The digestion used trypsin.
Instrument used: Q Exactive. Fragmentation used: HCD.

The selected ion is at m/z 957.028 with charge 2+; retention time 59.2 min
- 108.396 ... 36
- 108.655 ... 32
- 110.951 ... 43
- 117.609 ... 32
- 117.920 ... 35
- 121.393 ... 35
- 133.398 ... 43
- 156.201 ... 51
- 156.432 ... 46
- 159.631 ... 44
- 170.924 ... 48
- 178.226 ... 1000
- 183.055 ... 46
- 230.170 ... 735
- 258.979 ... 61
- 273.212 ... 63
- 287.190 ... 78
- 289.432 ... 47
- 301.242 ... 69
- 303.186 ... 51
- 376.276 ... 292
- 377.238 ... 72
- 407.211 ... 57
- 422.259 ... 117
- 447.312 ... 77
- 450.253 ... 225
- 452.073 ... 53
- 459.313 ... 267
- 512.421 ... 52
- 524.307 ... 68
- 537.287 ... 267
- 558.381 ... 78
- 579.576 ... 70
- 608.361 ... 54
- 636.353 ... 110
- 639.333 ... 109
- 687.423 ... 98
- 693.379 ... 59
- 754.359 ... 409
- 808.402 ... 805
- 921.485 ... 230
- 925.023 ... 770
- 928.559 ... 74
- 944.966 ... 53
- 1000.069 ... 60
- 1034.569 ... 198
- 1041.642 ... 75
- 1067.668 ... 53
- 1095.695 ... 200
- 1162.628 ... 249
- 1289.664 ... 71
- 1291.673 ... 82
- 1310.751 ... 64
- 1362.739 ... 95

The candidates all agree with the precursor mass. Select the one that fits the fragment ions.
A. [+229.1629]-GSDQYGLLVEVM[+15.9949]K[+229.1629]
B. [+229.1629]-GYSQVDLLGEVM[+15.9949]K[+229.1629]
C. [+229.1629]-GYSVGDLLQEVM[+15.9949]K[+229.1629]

Option C. The b and y ion matches total 4 for A, 6 for B and 11 for C.

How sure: high
Fragment matches: 376.276: y1 | 287.190: b1 | 450.253: b2 | 537.287: b3 | 636.353: b4 | 693.379: b5 | 808.402: b6 | 921.485: b7 | 1034.569: b8 | 1162.628: b9 | 1291.673: b10 | 459.313: y2-CH4SO | 558.381: y3-CH4SO | 687.423: y4-CH4SO | 928.559: y6-CH4SO | 1041.642: y7-CH4SO | 422.259: a2 | 608.361: a4 | 925.023: precursor-CH4SO^2 | 230.170: whole tag